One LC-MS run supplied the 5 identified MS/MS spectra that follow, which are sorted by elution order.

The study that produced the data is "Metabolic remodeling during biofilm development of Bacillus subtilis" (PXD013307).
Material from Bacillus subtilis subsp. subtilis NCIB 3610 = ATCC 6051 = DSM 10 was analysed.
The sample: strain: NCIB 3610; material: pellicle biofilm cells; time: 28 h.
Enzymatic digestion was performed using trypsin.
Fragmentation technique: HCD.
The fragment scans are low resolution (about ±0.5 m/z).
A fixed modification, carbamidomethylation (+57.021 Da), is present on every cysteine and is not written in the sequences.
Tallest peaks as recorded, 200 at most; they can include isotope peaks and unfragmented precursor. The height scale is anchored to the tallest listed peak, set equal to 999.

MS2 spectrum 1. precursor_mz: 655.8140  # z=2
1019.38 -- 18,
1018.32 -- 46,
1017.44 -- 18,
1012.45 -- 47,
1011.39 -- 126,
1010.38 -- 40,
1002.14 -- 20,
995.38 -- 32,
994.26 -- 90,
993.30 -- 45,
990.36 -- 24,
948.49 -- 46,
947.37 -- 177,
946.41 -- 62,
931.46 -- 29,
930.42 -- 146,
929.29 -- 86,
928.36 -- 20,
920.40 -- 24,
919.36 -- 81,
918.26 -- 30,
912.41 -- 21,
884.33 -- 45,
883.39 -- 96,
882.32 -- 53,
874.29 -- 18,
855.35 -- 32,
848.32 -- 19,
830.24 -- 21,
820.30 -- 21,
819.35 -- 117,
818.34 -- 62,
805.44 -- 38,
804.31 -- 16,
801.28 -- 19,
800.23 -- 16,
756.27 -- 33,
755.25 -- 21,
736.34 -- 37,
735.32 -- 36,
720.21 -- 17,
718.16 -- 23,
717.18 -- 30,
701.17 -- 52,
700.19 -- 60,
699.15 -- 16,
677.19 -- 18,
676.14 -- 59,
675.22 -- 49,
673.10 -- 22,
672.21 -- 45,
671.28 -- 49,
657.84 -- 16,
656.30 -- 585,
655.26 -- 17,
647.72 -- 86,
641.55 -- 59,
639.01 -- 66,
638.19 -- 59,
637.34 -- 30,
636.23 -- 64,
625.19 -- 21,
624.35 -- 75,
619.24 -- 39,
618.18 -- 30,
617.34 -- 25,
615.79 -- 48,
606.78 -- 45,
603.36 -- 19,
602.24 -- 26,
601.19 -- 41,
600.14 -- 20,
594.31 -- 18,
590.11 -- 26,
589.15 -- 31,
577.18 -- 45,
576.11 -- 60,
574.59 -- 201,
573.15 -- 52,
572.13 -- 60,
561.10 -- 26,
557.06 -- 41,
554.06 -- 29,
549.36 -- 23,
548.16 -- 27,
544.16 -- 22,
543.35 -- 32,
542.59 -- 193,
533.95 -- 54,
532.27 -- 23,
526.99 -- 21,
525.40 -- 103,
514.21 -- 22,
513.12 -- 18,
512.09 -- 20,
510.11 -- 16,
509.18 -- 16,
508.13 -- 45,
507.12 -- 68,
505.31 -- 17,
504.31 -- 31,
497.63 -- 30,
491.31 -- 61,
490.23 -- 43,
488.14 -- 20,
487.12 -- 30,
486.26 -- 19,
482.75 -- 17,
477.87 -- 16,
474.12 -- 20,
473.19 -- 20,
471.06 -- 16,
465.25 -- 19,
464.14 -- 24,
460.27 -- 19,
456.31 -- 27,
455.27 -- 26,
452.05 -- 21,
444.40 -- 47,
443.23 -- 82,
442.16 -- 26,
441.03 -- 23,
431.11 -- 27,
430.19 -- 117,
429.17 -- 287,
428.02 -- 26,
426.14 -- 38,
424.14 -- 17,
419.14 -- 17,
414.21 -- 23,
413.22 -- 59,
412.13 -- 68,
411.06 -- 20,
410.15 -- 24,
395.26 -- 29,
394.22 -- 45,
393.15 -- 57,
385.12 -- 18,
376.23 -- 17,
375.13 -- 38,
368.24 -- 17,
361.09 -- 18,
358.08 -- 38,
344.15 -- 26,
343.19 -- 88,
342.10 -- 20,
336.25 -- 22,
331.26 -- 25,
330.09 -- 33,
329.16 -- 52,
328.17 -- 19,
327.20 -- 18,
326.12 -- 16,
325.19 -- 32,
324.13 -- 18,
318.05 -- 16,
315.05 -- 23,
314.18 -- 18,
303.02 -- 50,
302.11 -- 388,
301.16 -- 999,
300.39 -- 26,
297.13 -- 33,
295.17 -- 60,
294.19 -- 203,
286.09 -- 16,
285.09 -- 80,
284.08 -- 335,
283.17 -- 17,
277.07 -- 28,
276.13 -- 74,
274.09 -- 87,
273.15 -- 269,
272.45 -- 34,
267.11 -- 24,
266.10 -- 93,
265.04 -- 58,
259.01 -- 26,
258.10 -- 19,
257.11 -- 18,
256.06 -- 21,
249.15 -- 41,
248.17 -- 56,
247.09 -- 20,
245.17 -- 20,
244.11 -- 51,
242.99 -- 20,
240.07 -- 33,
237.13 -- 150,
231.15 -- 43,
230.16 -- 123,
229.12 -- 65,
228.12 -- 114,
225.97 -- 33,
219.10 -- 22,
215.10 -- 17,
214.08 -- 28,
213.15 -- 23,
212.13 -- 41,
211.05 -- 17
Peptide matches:
  YHQFVENVM(ox)K | very high, 99%
Mods: oxidation on M9 | Mass error: +0.7 ppm | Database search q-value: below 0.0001
Fragment ions: 301.16 [b2] | 429.17 [b3] | 273.15 [a2] | 294.19 [y2] | 574.59 [y9^2] | 393.15 [y3]

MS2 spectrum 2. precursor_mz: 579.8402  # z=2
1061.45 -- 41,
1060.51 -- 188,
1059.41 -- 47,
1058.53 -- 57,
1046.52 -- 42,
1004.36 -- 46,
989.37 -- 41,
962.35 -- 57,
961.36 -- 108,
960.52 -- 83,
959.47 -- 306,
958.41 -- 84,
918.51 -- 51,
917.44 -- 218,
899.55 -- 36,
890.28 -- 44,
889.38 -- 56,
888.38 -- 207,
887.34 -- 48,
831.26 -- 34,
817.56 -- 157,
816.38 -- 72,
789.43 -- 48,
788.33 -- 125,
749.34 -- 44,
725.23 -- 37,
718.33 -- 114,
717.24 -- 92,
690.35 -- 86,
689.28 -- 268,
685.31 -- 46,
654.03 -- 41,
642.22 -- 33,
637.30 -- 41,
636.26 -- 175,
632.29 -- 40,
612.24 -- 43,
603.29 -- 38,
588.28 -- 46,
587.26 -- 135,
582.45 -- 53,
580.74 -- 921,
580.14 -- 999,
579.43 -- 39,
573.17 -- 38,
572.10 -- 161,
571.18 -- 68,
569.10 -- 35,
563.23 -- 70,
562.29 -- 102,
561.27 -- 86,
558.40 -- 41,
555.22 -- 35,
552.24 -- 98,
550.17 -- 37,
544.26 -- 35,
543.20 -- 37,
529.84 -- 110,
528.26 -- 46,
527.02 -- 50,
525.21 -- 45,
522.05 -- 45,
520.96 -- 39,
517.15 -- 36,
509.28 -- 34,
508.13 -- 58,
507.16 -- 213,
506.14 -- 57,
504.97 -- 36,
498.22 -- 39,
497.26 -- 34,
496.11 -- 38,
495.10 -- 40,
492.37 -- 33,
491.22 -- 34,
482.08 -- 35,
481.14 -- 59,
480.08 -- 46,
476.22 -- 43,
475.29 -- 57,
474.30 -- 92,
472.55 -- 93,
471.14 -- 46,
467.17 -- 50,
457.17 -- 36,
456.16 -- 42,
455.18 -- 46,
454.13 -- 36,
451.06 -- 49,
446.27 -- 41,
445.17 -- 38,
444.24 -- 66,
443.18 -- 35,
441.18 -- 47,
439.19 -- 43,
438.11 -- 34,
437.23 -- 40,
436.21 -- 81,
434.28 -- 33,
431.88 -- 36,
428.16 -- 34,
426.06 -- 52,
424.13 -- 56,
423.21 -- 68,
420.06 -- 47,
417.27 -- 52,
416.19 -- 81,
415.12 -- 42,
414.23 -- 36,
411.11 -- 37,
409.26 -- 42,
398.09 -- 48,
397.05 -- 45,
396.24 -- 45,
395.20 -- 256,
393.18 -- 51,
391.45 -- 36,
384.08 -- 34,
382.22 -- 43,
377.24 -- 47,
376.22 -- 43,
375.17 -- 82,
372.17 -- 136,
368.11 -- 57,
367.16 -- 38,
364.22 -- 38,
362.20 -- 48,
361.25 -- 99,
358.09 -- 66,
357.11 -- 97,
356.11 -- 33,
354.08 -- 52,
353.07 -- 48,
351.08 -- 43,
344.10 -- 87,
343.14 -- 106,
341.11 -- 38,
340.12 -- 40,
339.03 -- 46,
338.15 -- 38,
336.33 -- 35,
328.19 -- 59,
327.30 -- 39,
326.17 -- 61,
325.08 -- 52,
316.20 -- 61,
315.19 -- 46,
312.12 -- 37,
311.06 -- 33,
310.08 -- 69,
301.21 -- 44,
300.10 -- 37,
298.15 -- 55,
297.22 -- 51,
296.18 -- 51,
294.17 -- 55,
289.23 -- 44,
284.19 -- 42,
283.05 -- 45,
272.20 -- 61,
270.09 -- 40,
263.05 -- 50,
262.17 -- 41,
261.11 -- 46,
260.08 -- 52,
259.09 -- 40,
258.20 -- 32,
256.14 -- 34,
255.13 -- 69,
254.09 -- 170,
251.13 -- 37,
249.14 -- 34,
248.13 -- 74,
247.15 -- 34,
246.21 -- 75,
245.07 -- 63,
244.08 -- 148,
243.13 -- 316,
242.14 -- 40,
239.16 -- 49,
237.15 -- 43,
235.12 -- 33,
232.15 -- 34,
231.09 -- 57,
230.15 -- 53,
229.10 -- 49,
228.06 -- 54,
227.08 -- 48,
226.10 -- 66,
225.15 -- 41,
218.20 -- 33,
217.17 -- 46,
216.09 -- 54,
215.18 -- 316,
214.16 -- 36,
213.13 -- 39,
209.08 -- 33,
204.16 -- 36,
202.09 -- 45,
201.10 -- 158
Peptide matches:
  VTAAVNELLTK | very high, 99%
Mods: none | Mass error: +0.2 ppm | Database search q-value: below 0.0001
Fragment ions: 254.09 [b3-H2O] | 201.10 [b2] | 343.14 [b4] | 361.25 [y3] | 474.30 [y4] | 958.41 [y9] | 248.13 [y2] | 816.38 [y7] | 272.20 [b3] | 685.31 [b7] | 603.29 [y5]

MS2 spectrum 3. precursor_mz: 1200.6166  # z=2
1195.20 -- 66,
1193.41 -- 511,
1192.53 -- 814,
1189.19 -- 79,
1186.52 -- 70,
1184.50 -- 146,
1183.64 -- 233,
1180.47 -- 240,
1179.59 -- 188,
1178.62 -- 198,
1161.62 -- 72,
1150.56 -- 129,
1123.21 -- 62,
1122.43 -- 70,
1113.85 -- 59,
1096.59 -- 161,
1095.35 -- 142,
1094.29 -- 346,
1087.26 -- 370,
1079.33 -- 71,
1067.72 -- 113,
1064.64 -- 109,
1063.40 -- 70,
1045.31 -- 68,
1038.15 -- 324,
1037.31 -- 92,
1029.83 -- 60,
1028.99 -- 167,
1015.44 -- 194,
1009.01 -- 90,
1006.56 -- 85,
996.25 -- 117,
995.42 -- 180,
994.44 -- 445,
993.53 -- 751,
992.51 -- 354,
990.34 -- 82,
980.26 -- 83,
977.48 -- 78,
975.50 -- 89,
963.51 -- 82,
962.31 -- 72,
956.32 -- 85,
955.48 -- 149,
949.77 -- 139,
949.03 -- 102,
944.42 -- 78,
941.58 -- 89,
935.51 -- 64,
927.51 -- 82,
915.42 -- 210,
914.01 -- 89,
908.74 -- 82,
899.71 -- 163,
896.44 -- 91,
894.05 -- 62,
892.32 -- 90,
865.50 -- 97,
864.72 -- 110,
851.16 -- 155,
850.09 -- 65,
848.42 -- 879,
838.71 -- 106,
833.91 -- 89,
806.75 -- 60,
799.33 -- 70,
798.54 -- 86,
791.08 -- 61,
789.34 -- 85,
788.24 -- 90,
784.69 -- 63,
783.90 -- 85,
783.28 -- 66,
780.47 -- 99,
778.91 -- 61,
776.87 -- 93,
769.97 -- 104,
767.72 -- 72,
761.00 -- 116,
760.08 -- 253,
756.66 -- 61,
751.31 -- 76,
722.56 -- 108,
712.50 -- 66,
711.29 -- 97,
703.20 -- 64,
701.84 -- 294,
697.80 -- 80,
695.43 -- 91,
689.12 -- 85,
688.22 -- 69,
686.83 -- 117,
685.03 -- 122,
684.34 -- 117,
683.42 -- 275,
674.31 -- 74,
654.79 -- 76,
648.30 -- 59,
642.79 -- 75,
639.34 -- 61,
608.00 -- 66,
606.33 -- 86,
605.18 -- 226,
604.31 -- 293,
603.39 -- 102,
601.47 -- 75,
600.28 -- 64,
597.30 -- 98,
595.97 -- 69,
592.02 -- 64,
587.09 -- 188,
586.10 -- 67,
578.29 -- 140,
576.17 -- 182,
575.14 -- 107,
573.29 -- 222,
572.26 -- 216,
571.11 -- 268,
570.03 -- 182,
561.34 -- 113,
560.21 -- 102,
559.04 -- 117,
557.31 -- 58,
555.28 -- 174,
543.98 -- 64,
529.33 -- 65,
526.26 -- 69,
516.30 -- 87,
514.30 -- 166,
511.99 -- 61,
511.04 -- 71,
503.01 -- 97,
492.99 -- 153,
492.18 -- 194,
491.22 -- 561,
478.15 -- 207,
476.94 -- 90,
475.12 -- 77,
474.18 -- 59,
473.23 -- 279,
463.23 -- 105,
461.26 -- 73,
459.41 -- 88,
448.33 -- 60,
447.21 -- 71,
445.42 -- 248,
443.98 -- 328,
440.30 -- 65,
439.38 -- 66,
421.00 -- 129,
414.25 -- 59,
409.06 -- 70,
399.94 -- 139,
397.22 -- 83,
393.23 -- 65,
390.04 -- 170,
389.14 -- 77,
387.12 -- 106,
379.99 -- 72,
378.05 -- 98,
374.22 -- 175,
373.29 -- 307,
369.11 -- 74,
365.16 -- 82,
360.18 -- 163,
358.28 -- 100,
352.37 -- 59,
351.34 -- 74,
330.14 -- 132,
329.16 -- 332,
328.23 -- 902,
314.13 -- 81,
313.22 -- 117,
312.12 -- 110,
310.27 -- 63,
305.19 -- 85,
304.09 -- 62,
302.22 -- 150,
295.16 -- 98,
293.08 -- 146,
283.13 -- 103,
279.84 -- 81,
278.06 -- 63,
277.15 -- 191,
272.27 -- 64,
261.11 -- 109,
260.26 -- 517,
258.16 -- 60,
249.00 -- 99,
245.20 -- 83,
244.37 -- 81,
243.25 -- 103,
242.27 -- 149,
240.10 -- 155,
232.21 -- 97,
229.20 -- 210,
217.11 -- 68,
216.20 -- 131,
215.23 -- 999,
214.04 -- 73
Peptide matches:
  TLIYLSNKEEDTEYEQAILK | very high, 99%
Mods: none | Mass error: +3.3 ppm | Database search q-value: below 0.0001
Fragment ions: 215.23 [b2] | 328.23 [b3] | 993.53 [y8] | 491.22 [b4] | 260.26 [y2] | 994.44 [y8 iso1] | 373.29 [y3] | 604.31 [b5] | 473.23 [b4-H2O] | 492.18 [b4 iso1] | 310.27 [b3-H2O] | 474.18 [b4-H2O iso1]

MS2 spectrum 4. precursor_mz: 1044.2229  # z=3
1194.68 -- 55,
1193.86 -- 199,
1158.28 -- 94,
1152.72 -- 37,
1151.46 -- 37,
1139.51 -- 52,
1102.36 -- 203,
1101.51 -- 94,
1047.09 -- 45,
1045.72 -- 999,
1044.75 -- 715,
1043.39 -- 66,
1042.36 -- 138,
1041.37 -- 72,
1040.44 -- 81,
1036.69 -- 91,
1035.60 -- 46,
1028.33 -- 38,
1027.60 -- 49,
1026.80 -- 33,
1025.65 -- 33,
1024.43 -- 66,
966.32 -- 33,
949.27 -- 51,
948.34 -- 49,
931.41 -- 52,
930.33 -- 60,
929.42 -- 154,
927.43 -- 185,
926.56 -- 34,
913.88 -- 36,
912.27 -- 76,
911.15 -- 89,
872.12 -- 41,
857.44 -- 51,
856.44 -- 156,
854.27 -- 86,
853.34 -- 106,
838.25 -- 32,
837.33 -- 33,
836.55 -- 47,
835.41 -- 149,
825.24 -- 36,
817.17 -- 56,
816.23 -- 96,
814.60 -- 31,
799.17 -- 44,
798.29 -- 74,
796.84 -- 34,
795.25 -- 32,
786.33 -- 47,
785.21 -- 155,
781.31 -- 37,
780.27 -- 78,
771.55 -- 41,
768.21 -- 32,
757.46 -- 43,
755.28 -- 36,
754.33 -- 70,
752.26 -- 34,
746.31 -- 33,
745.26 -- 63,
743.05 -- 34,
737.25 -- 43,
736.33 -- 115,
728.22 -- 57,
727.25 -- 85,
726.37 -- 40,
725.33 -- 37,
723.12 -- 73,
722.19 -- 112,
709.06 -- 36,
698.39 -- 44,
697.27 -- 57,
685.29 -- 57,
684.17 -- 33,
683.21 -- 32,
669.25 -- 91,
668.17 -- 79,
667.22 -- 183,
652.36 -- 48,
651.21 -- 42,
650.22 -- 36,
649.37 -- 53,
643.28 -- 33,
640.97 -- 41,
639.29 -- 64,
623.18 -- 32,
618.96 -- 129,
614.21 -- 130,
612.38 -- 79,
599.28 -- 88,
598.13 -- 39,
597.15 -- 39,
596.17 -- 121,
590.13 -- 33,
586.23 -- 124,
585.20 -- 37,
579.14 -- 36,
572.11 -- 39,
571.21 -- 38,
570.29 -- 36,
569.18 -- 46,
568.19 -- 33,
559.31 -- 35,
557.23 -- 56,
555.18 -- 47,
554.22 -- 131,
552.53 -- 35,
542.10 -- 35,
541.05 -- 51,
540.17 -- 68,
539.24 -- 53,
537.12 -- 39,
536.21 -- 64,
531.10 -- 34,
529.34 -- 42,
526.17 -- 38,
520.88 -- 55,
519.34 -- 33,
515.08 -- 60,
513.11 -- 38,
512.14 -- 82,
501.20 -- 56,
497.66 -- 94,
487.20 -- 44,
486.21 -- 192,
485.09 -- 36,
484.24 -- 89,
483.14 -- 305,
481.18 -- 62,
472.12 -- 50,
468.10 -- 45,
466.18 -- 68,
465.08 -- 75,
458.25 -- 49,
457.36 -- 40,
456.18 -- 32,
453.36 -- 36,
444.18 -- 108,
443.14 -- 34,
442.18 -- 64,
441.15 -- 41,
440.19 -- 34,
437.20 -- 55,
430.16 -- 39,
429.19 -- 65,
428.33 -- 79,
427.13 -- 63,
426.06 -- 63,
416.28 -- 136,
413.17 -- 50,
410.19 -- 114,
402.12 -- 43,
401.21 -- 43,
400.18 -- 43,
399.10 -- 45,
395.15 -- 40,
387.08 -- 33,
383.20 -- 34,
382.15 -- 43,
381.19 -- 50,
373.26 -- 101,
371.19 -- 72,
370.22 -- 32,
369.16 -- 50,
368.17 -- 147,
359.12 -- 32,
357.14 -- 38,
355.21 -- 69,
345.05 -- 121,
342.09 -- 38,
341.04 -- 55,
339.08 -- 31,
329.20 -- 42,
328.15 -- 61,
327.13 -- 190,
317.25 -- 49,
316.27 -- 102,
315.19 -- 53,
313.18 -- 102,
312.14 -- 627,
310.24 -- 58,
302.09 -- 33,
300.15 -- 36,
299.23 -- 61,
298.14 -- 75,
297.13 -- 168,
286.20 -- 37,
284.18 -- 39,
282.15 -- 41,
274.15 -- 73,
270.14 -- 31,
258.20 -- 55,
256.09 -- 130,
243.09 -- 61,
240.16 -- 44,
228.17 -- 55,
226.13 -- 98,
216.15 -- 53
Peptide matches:
  GESAVGLMALIPQAADALSVPVIAAGGMIDHR | very high, 99%
Mods: none | Mass error: +4.9 ppm | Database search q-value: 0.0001
Fragment ions: 312.14 [y2] | 483.14 [b6-H2O] | 1102.36 [b23^2] | 1193.86 [y24^2] | 327.13 [b4-H2O] | 927.43 [y9] | 856.44 [y8] | 785.21 [y7] | 929.42 [b10] | 614.21 [b7] | 345.05 [b4] | 444.18 [b5] | 816.23 [b9] | 1101.51 [y22^2] | 1158.28 [y23^2] | 484.24 [b6-H2O iso1] | 727.25 [b8-H2O] | 1040.44 [y10] | 540.17 [y4] | 745.26 [b8] | 427.13 [y3] | 930.33 [b10 iso1] | 501.20 [b6] | 817.17 [b9 iso1] | 857.44 [y8 iso1] | 786.33 [y7 iso1] | 746.31 [b8 iso1]

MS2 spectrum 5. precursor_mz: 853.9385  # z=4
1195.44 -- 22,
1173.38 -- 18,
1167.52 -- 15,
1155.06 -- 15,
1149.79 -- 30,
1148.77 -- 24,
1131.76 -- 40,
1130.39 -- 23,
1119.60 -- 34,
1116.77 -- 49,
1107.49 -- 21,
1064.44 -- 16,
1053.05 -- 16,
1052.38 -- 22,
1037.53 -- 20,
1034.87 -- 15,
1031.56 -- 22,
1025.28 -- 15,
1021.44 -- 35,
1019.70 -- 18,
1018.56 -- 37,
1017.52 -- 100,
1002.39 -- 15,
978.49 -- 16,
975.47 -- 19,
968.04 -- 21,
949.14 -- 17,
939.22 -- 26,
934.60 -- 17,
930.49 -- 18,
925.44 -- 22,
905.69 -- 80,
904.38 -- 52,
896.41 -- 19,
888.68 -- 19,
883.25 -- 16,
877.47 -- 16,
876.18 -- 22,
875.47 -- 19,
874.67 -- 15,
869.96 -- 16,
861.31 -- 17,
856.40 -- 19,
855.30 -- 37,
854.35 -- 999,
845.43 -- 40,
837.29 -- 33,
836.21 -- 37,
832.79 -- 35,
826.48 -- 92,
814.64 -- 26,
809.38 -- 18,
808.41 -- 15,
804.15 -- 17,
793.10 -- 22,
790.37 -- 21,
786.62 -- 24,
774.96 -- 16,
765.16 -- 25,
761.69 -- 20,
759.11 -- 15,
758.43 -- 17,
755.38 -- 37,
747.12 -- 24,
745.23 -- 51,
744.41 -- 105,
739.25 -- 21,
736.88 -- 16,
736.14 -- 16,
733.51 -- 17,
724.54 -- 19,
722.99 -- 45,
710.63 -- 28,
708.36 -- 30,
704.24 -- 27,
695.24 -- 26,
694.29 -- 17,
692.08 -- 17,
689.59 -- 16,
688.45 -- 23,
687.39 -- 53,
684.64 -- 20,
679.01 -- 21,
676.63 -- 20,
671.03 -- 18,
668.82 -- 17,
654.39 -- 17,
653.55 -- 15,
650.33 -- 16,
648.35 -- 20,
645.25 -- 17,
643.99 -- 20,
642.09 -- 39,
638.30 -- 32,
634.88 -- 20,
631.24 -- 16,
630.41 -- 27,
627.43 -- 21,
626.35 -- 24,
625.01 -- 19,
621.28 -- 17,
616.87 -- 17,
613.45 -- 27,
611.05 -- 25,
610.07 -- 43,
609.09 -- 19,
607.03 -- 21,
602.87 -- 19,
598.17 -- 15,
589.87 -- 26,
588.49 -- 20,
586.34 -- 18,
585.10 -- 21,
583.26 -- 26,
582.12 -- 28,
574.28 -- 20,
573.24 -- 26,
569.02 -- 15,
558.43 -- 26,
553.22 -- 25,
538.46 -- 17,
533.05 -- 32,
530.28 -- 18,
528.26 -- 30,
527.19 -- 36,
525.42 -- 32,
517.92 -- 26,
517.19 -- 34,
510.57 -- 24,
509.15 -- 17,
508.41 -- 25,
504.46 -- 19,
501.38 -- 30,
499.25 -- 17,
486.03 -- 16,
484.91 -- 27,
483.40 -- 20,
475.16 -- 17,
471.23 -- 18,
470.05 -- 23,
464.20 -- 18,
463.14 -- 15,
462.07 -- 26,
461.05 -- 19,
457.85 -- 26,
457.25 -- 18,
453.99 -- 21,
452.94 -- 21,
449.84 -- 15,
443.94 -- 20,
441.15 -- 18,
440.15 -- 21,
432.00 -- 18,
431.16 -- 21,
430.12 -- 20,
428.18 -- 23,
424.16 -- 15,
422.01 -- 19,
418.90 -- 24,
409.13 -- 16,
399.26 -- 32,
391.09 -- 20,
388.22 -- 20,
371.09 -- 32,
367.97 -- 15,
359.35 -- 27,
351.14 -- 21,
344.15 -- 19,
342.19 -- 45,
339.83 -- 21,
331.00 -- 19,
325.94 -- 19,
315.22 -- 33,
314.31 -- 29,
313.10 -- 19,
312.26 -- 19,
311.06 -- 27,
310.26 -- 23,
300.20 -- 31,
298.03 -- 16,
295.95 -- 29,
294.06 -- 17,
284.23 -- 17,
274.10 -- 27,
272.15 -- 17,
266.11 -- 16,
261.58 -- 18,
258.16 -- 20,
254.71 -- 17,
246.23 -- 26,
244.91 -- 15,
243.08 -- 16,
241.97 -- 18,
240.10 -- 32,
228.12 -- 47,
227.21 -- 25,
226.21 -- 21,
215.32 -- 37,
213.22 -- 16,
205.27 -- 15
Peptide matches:
  AGVLETTFKEETETDLFGEQAVLCGGLSALVK | high, 90%
Mods: only the fixed ones | Mass error: +3.8 ppm | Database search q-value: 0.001
Fragment ions: 744.41 [y8] | 1017.52 [y10] | 826.48 [b15^2] | 687.39 [y7] | 904.38 [y9] | 745.23 [y8 iso1] | 1116.77 [y11] | 228.12 [b3] | 722.99 [y14^2] | 1018.56 [y10 iso1] | 517.19 [y5] | 630.41 [y6] | 246.23 [y2] | 553.22 [b6-H2O] | 688.45 [y7 iso1]